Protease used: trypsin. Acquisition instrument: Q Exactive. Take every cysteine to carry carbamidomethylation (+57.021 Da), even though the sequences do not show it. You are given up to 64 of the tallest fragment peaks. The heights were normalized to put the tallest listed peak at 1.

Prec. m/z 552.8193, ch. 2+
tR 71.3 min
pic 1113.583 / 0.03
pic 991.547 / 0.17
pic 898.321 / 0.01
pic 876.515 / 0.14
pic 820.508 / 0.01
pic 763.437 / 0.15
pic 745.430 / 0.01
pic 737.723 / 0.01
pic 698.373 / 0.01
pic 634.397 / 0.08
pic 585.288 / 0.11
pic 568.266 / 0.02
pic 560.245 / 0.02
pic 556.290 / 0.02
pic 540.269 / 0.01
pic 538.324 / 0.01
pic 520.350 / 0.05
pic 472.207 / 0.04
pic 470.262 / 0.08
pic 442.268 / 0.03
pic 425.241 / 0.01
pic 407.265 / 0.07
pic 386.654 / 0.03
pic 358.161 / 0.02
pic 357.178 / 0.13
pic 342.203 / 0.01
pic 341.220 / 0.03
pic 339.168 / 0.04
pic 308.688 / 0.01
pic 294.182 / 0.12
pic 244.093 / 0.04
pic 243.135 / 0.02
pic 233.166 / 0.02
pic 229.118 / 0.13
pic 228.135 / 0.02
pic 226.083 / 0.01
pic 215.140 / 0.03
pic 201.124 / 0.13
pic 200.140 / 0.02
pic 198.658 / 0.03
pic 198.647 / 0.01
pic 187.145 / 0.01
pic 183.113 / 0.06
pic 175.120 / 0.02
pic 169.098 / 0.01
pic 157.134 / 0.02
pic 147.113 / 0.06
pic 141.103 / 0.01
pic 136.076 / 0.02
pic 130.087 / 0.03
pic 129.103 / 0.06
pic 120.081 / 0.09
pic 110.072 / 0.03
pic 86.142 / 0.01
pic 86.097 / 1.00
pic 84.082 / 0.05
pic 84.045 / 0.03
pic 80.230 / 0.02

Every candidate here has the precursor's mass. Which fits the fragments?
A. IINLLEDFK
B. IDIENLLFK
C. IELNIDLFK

B; IDIENLLFK.

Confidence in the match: near certain
Peak identities: y1 147.113, y2 294.182, y3 407.265, y4 520.350, y5 634.397, y6 763.437, y7 876.515, y8 991.547, b2 229.118, b3 342.203, b5 585.288, b6 698.373, y1-H2O 129.103, y1-NH3 130.087, y6-H2O 745.430, b5-NH3 568.266, a2 201.124, internal NL-CO 200.140, internal IE-CO 215.140, internal EN-H2O 226.083, internal NL 228.135, internal IE 243.135, internal EN 244.093, internal IEN-H2O 339.168, internal NLL 341.220, internal IEN 357.178, internal DIE 358.161, internal IENL 470.262, internal DIEN 472.207, E-H2O immonium 84.045, K-NH3 immonium 84.082, L/I immonium 86.097, F immonium 120.081